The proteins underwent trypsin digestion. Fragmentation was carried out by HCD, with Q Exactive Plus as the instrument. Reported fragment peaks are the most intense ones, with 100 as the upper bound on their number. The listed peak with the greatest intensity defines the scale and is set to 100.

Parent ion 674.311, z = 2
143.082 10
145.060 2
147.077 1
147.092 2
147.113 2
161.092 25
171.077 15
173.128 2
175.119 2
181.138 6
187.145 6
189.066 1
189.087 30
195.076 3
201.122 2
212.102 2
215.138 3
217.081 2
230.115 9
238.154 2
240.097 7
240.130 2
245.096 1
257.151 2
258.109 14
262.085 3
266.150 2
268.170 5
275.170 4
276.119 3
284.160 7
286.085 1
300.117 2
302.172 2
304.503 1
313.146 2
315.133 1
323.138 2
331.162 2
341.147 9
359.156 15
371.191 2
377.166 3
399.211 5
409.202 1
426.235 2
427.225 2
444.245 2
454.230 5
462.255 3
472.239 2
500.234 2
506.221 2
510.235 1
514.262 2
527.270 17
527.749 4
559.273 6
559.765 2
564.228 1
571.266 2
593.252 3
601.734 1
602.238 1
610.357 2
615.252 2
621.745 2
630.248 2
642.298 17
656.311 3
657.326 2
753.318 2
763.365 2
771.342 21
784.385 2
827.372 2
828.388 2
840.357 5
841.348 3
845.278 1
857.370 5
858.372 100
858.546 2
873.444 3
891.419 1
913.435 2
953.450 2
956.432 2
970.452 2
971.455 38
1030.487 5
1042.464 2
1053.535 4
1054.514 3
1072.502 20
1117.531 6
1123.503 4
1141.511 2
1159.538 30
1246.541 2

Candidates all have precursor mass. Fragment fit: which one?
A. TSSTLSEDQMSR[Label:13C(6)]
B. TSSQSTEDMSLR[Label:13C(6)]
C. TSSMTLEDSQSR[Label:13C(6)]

Option A: TSSTLSEDQMSR[Label:13C(6)]. Matched fragment ions of the b and y series: 13 for A, 5 for B and 6 for C.

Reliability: high
Peaks accounted for:
- 161.092: a2
- 171.077: b2-18
- 173.128: internal LS-28
- 181.138: y1
- 187.145: internal TL-28
- 189.087: b2
- 201.122: internal LS
- 215.138: internal TL
- 217.081: internal SE
- 258.109: b3-18
- 268.170: y2
- 276.119: b3
- 284.160: internal STL-18
- 302.172: internal STL
- 359.156: b4-18
- 377.166: b4
- 399.211: y3
- 472.239: b5-18
- 527.270: y4
- 527.749: y9-18^2
- 559.273: b6-18
- 571.266: y10-18^2
- 642.298: y5
- 771.342: y6
- 840.357: y7-18
- 841.348: y7-17
- 858.372: y7
- 953.450: y8-18
- 971.455: y8
- 1072.502: y9
- 1159.538: y10